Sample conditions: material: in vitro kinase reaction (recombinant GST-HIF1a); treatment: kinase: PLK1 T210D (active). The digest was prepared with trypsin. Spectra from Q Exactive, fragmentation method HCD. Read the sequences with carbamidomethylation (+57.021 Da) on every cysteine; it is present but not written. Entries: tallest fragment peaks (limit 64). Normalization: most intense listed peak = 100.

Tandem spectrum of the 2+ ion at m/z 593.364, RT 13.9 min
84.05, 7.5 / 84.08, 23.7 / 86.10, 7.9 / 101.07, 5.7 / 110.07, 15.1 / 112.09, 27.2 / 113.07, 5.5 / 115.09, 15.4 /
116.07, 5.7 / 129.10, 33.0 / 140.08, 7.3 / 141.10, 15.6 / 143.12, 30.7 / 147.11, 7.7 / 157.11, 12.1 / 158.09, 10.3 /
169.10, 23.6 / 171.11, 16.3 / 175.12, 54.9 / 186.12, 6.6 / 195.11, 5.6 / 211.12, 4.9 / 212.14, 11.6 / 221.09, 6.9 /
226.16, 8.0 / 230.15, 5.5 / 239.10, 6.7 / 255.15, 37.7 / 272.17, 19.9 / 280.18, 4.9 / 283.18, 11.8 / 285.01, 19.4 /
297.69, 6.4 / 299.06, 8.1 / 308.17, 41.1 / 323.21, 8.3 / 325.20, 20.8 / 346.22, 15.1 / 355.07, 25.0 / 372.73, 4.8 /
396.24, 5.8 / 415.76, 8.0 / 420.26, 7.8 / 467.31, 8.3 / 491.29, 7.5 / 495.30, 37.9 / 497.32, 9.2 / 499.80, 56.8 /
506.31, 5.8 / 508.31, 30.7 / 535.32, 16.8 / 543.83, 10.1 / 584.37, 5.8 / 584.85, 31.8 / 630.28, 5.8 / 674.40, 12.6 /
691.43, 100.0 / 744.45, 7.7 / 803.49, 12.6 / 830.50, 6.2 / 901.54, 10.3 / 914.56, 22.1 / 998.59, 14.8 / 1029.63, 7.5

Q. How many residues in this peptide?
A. Length: 11 residues.

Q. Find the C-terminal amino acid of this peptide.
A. Arginine (R)

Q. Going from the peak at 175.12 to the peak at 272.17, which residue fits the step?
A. The step is 97.05; proline (P) has residue mass 97.05 and matches it.

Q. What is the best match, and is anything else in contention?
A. VAPARPPPKPR
Probability: 0.99
Lower-ranked matches: n/a

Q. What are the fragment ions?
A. y_1 (175.12) | y_2 (272.17) | y_4 (497.32) | y_5 2+ (297.69) | y_6 (691.43) | y_6 2+ (346.22) | y_9 2+ (508.31) | y_10 2+ (543.83) | b_2 (171.11) | b_5 (495.30) | b_9 (914.56) | b_10 2+ (506.31) | y_1-H2O (157.11) | y_1-NH3 (158.09) | y_2-NH3 (255.15) | y_6-NH3 (674.40) | y_7-NH3 (830.50) | y_7-NH3 2+ (415.76) | y_8-NH3 (901.54) | y_9-NH3 (998.59) | y_9-NH3 2+ (499.80) | y_10-NH3 2+ (535.32) | a_2 (143.12) | a_5 (467.31) | p-NH3 2+ (584.85) | internal-AP-CO (141.10) | internal-AP (169.10) | internal-PP (195.11) | internal-PK (226.16) | internal-PPK (323.21) | internal-PAR (325.20) | internal-APAR (396.24) | internal-PPPK (420.26) | immonium K-NH3 (84.08) | immonium R-NH3 (112.09)

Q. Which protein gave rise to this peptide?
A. Neurabin-2 (PPP1R9B, Q96SB3), residues 283 to 293.

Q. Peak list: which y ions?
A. y1, y2, y4, y5, y6, y9 and y10.